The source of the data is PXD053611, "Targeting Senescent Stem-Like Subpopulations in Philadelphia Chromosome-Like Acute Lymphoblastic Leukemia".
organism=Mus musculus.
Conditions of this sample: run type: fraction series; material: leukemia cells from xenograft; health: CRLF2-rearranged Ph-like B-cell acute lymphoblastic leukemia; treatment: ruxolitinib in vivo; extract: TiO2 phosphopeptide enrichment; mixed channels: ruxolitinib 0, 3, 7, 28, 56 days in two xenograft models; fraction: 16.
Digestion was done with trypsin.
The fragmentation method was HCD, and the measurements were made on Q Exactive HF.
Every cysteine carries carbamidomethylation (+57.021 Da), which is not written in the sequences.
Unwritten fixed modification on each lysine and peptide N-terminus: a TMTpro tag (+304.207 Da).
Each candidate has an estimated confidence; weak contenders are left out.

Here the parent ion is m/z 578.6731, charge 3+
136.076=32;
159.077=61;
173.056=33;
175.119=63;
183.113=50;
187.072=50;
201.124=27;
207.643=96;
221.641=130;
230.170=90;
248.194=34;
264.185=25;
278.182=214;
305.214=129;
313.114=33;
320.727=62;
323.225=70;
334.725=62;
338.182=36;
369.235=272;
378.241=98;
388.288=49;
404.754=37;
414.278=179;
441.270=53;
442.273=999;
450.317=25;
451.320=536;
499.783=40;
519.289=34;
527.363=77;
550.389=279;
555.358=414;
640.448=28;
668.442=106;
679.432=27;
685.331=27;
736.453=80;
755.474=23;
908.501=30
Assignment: HLLSAGDGEVK, 0.99
Calculated monoisotopic mass: 1732.9969 Da
Error: +0.3 ppm
Matched intensity: 85%
Cleavages seen: 9 of 10
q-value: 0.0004
Protein match: THO complex subunit 6 homolog (Thoc6, Q5U4D9)
Location: 88-98
Taxon: Mus musculus
Observed mass: 1732.997 Da
Fragment ions:
136.076=32 ?;
159.077=61 int(SA);
173.056=33 int(GD);
175.119=63 ?;
183.113=50 int(LS-H2O);
187.072=50 int(GE);
201.124=27 int(LS);
207.643=96 ?;
221.641=130 b1²⁺;
230.170=90 ?;
248.194=34 ?;
264.185=25 ?;
278.182=214 b2²⁺;
305.214=129 cleaved tag;
313.114=33 ?;
320.727=62 ?;
323.225=70 ?;
334.725=62 b3²⁺;
338.182=36 ?;
369.235=272 b4-H2O²⁺;
378.241=98 b4²⁺;
388.288=49 ?;
404.754=37 b5-H2O²⁺;
414.278=179 a1;
441.270=53 ?;
442.273=999 b1;
450.317=25 ?;
451.320=536 y1;
499.783=40 b7²⁺;
519.289=34 b8-H2O²⁺;
527.363=77 a2;
550.389=279 y2;
555.358=414 b2;
640.448=28 a3;
668.442=106 b3;
679.432=27 y3;
685.331=27 ?;
736.453=80 y4;
755.474=23 b4;
908.501=30 y6